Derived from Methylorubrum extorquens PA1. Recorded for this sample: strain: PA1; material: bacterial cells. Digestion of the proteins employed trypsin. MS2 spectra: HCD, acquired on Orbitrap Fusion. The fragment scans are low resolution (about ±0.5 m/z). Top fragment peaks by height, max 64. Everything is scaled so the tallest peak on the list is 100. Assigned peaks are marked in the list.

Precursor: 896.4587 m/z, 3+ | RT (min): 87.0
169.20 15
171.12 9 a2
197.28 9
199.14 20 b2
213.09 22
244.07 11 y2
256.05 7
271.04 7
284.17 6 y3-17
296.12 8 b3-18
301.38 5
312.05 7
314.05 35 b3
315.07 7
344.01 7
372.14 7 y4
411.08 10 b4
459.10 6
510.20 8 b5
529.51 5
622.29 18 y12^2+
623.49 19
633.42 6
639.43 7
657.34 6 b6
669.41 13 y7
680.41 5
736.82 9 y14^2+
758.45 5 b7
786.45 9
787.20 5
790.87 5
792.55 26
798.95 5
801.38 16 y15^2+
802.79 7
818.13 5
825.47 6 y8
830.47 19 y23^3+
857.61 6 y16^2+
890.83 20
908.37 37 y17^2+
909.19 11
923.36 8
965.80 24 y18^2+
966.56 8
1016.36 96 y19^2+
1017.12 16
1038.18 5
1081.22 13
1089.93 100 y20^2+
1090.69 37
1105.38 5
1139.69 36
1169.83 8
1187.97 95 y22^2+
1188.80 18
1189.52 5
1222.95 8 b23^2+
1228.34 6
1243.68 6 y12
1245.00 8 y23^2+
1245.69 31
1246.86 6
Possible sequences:
- TPDPVFTDTLELDMSTVRPSLAGPK | confident
PTMs: none | Mass error: +0.7 ppm | Matched intensity: 58% | Bonds covered: 15 of 24 | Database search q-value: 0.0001 | Precursor neutral mass: 2686.354 Da | Residues the ladder does not order: T1-P2, L12-D13, M14-V17, P19-L21, A22-G23, P24-K25